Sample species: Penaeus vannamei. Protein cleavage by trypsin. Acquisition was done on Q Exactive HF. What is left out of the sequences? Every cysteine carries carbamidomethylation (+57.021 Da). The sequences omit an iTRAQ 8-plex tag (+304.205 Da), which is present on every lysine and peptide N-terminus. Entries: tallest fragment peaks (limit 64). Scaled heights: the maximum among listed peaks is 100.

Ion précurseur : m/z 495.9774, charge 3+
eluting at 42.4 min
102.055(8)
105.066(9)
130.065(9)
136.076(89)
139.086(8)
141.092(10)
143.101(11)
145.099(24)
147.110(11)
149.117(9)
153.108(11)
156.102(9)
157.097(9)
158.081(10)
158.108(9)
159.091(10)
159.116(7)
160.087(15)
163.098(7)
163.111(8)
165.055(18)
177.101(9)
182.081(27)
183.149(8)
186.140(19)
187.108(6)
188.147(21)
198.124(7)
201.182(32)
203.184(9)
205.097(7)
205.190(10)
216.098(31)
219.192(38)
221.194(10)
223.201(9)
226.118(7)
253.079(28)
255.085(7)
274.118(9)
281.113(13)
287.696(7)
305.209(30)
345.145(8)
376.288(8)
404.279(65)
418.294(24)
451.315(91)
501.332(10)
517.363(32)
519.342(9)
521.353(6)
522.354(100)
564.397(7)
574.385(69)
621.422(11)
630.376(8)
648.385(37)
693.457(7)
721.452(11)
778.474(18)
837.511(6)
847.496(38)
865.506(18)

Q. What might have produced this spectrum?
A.
* VLGFGSVAK [firm, 99%]

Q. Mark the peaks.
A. 305.209 -> intact tag | 376.288 -> a1 | 404.279 -> b1 | 451.315 -> y1 | 517.363 -> b2 | 522.354 -> y2 | 574.385 -> b3 | 621.422 -> y3 | 693.457 -> a4 | 721.452 -> b4 | 778.474 -> b5 | 837.511 -> a6 | 847.496 -> b6-H2O | 865.506 -> b6

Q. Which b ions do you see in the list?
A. b1, b2, b3, b4, b5 and b6.